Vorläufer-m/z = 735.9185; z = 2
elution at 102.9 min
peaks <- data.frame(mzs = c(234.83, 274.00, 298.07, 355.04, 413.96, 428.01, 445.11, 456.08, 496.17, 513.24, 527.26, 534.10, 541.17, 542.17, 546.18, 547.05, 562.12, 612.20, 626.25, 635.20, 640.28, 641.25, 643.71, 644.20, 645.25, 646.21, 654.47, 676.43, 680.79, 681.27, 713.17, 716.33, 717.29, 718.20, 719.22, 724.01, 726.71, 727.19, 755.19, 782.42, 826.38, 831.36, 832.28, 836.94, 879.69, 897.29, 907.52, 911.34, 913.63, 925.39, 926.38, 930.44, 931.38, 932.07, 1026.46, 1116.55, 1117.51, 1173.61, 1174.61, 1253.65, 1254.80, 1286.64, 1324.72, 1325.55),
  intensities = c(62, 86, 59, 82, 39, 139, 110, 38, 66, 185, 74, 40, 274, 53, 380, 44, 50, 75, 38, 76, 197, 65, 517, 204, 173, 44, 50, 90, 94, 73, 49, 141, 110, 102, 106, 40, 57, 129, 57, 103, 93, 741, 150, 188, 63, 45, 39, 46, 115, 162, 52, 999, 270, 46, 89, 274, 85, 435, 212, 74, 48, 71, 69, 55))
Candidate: ALLGWVDAVTNIAK
Reliability: 90%
Runners-up: ALLGWVDAVTNLAK (10%)
Elemental formula: C68H111N17O19 | Calculated monoisotopic mass: 1469.8242 Da | Precursor mass error: -1.2 ppm | Explained intensity: 73% | Bonds covered: 11 of 13 | Measured neutral mass: 1469.822 Da | Residues the ladder does not order: A1-L2, N11-I12
Peak assignments, assuming the first:
b3: 298.07
b4: 355.04
y4: 445.11
a5: 513.24
b5: 541.17
b5 13C: 542.17
y5: 546.18
y5 13C: 547.05
a6: 612.20
b6: 640.28
b6 13C: 641.25
y12++: 643.71
y6: 645.25
y6 13C: 646.21
y7: 716.33
b7: 755.19
b8: 826.38
y8: 831.36
y8 13C: 832.28
b9-H2O: 907.52
b9: 925.39
b9 13C: 926.38
y9: 930.44
y9 13C: 931.38
b10: 1026.46
y10: 1116.55
y10 13C: 1117.51
y11: 1173.61
y11 13C: 1174.61
b12: 1253.65
b12 13C: 1254.80
y12: 1286.64
b13: 1324.72
b13 13C: 1325.55

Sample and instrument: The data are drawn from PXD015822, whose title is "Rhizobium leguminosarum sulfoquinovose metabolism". Material from Rhizobium cf. leguminosarum was analysed. Recorded for this sample: material: whole cell lysate; treatment: sulfoquinovose. Cleaved with trypsin. The mass spectrometer used was LTQ Orbitrap Elite, with CID as the fragmentation method. Low-resolution MS/MS; allow 0.5 m/z on fragment masses.